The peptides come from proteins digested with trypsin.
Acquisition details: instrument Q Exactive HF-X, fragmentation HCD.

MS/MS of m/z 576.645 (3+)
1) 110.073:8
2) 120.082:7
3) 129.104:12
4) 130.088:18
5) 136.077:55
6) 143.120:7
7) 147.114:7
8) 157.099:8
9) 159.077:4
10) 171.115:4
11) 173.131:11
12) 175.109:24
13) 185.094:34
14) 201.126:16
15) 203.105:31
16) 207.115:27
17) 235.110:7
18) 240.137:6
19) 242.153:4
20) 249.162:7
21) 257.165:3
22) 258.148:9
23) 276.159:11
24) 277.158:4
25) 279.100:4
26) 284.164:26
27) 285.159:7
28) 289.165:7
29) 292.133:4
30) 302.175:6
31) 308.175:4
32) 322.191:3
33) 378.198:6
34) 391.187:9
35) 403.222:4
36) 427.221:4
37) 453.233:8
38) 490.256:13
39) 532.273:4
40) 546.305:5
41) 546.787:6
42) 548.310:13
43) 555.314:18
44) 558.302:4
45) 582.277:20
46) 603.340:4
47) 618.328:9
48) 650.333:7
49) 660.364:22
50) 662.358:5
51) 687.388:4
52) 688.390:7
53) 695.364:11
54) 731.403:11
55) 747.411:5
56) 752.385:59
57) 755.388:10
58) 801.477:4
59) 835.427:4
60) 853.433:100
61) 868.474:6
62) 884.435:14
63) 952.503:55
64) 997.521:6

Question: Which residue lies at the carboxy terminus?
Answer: That is lysine (K).

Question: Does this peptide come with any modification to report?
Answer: Nope.

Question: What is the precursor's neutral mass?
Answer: 1726.913 Da = 3 × (m/z − 1.00728).

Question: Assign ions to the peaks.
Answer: b7-NH3 752.39 | immonium Y 136.08 | a2 207.12 | y6 660.36 | y1-NH3 130.09 | b8 884.44 | y4 490.26 | y1-H2O 129.10 | y2 276.16 | y7 731.40 | y3 391.19 | y2-H2O 258.15 | immonium H 110.07 | b2 235.11 | y1 147.11 | b9 997.52 | y5++ 302.18 | y12++ 662.36 | y14++ 747.41 | b3 292.13 | int LAG 242.15 | y5 603.34 | int GIH 308.18

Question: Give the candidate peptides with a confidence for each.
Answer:
- AYGIHQVDLAGIVDEK - 99%

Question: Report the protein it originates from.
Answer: Zinc-dependent alcohol dehydrogenase family protein (KII88_01880, A0AB35FY11, Leuconostoc gelidum), residues 184 to 199.